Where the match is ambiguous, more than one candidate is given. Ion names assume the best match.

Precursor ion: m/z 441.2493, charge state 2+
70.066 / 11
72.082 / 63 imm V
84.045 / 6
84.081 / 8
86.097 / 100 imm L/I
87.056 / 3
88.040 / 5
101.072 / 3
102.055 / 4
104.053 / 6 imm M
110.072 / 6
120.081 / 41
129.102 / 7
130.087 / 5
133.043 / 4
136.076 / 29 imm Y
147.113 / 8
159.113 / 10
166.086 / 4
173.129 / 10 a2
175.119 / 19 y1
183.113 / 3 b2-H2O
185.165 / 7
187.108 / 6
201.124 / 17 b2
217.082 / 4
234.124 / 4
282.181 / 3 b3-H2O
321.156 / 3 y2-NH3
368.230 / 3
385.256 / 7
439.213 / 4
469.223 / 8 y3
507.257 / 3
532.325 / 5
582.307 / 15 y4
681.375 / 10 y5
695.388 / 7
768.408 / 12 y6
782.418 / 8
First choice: LSVLMYR, secure
Chemical formula: C40H68N10O10S | Calculated mass: 880.4841 Da | Mass error: -0.0 ppm | Intensity explained: 62% | Cleavages seen: 5 of 6 | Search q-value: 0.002 | Neutral mass: 880.484 Da | Residues the ladder does not order: M5-Y6
Probable co-eluting peptide: VSYFPIR, 2+, precursor 441.25. Ions: 187.108 [b2] | 385.256 [y3] | 532.325 [y4] | 695.388 [y5] | 782.418 [y6]

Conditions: The digesting enzyme was trypsin. The fragments were produced by HCD.